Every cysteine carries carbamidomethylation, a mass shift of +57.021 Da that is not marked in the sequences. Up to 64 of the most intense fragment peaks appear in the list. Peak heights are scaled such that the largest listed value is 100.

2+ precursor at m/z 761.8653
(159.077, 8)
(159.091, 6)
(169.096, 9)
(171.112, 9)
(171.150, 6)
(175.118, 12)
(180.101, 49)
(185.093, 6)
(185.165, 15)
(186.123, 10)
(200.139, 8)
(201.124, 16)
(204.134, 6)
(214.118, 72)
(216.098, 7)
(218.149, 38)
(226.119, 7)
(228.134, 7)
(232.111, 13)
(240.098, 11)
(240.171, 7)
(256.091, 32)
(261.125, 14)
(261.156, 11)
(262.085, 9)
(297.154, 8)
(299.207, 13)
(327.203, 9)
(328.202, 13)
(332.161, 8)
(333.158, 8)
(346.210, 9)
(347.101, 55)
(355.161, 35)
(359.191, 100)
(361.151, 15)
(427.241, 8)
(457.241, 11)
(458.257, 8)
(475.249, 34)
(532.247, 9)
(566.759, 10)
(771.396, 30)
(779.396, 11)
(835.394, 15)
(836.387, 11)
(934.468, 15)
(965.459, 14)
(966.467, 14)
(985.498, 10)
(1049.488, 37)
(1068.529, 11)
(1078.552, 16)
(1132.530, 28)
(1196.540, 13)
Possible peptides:
  GGVIM[+15.9949]DVM[+15.9949]NVEQAK (0.99)
Modifications: oxidation on M5 and oxidation on M8 | Monoisotopic mass: 1521.7167 Da | Error: -0.4 ppm | Matched intensity: 40% | Observed mass: 1521.716 Da
Peak identities:
mz,ion
214.12,b3
218.15,y2
1049.49,y9
475.25,y4
771.40,y7-64
1132.53,y10-64
201.12,y2-17
361.15,internal VM[+15.9949]N
835.39,y7
934.47,y8
1196.54,y10
299.21,a4
457.24,y4-18
186.12,a3
985.50,y9-64
327.20,b4
346.21,y3
200.14,y2-18

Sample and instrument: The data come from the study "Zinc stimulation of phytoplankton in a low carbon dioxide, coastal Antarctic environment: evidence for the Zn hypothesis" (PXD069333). For digestion, trypsin was used. Which instrument? Orbitrap Fusion.